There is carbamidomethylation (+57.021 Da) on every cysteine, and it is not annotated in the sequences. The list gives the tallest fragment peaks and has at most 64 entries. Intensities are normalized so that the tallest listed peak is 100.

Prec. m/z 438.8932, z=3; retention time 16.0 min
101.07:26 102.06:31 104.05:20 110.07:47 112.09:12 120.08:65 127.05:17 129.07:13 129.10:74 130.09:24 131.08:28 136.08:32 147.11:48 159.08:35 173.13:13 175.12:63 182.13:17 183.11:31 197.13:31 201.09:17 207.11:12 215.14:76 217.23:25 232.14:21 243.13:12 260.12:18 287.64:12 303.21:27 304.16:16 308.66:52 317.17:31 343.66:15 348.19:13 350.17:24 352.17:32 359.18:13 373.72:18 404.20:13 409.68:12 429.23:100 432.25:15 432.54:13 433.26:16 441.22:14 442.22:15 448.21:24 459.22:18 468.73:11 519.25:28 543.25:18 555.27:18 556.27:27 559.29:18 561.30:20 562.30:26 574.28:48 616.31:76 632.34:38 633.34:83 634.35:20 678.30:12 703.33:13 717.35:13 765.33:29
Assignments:
y1 147.11
y3 348.19
y5 574.28
y5 2+ 287.64
y1-H2O 129.10
y1-NH3 130.09
y4-H2O 459.22
y5-H2O 556.27
imm Q 101.07
imm E 102.06
Possible peptides:
1. KIQENQPENSK, 90%
Elemental formula: C54H91N17O21
Matched intensity: 18%
Backbone bonds with an ion: 3 of 10
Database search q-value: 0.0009
Source protein: Dystonin (DST, Q03001)
Location: 1315-1325

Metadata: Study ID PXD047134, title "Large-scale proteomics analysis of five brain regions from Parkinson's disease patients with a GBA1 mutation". Sample source (organism): Homo sapiens. Conditions of this sample: material: brain tissue; clinical group: idiopathic Parkinson's disease. Protease used: trypsin. These are HCD spectra acquired on Q Exactive HF.